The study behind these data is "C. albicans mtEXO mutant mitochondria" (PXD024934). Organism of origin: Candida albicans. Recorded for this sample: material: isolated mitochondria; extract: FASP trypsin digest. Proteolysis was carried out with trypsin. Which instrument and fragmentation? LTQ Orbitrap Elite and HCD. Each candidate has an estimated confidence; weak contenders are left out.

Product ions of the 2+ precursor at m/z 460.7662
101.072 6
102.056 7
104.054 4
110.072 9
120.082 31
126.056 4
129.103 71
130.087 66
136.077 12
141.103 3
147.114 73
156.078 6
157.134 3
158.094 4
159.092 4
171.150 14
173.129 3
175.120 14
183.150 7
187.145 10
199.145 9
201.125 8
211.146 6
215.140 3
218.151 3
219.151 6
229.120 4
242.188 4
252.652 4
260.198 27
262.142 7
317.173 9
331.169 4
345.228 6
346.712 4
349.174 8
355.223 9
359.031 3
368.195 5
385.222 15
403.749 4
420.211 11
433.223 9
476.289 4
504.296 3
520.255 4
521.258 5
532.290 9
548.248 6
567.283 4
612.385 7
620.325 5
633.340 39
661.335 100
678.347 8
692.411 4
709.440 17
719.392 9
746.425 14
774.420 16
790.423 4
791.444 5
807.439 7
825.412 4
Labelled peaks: 147.114 -> y1 | 260.198 -> y2 | 692.411 -> y5 | 346.712 -> y5++ | 807.439 -> y6 | 229.120 -> b2 | 385.222 -> b3 | 532.290 -> b4 | 661.335 -> b5 | 331.169 -> b5++ | 774.420 -> b6 | 129.103 -> y1-H2O | 130.087 -> y1-NH3 | 242.188 -> y2-H2O | 368.195 -> b3-NH3 | 201.125 -> a2 | 504.296 -> a4 | 633.340 -> a5 | 746.425 -> a6 | 433.223 -> internal-RFE | 548.248 -> internal-DRFE | 102.056 -> E immonium | 120.082 -> F immonium
Proposed sequence: LDRFEIK, probability 99%
Mods: none
Molecular formula: C42H69N11O12
Matched intensity: 66%
Cleavages seen: 6 of 6
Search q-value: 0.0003
Source protein: Nuo1p (NUO1, A0A1D8PU10)